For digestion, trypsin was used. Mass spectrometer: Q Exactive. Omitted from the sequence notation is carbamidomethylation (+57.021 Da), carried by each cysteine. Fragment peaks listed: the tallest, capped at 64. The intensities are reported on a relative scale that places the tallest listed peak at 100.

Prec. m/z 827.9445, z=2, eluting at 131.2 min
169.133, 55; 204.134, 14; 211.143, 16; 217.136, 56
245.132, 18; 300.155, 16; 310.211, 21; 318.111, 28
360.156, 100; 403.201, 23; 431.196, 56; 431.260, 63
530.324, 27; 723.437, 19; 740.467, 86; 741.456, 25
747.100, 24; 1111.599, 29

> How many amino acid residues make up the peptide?
It has 16 residues.

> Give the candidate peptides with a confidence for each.
LMDAIDAGQPLVLNGK
Match confidence: 0.99

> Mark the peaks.
b3 (360.156); y7 (740.467); y4 (431.260); b4 (431.196); a2 (217.136); y11 (1111.599); int MDA (318.111); y5 (530.324); a4 (403.201); int PLV (310.211); y7-NH3 (723.437); b2 (245.132); int PL (211.143); int DAI (300.155); y2 (204.134)

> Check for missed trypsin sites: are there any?
None present.

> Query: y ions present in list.
y2, y4, y5, y7 and y11.